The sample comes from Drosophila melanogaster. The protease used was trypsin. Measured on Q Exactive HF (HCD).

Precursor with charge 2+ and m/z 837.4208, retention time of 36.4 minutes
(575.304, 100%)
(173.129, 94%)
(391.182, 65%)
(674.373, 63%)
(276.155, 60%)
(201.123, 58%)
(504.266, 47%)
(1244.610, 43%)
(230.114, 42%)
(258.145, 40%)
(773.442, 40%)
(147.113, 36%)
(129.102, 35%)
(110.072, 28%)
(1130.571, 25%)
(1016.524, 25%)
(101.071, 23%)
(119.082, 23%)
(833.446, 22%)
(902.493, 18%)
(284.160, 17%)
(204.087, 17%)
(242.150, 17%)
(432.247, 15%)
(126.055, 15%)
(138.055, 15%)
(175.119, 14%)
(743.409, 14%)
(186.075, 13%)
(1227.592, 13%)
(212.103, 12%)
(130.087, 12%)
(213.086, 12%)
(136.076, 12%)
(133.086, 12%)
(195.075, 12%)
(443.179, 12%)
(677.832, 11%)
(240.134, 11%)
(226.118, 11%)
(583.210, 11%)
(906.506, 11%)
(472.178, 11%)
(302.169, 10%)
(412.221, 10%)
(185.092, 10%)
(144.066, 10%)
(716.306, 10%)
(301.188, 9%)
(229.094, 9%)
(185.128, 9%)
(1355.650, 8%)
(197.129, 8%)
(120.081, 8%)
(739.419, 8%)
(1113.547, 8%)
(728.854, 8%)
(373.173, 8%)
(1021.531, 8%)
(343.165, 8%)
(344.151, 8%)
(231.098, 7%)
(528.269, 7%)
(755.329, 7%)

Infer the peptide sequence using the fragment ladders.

Neutral mass 1672.827 Da (precursor m/z 837.4208, 2+).

The y series goes from the C-terminus, and its starting value is water plus a proton (19.018):
y1 147.113: +128.095 = K
y2 276.155: +129.042 = E
y3 391.182: +115.027 = D
y4 504.266: +113.084 = L/I
y5 575.304: +71.038 = A
y6 674.373: +99.069 = V
y7 773.442: +99.069 = V
y9 1016.524: +243.082 = a gap that may be D + Q, or E + N, or G + W (this step gives no order)
y10 1130.571: +114.047 = N
y11 1244.610: +114.039 = N
Last y ion to MH+: 429.22 = a gap, not read here

b ions read from the N-terminal end; the starting point is a proton (1.007):
b2 201.123: +200.116 = a gap that may be L/I + S, or T + V (this step gives no order)
b3 302.169: +101.046 = T

Across the two ladders, b 302.169 to the complement of y 1244.610: 128.06 = Q

These singly charged ions give only part of the sequence: [200.116 Da]TQNN[243.082 Da]VVALDEK. L stands for leucine or isoleucine, which have the same mass.

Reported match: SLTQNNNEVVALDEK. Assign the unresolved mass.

200.116 = SL (calculated 200.116)
243.082 = NE (calculated 243.086)
The peptide's calculated mass is 1672.827 Da.

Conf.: 0.99
Fragment matches: immonium Q 101.071, y1-18 129.102, y1-17 130.087, y1 147.113, a2 173.129, AL internal 185.128, b2 201.123, TQ-18 internal 212.103, NN internal 229.094, TQ internal 230.114, y2-18 258.145, y2 276.155, b3-18 284.160, b3 302.169, y3-18 373.173, y3 391.182, b4-18 412.221, NNNE internal 472.178, y4 504.266, y5 575.304, y6 674.373, y12-18^2+ 677.832, y13-17^2+ 728.854, b7-17 755.329, y7 773.442, y9 1016.524, y10-17 1113.547, y10 1130.571, y11-17 1227.592, y11 1244.610, y12-17 1355.650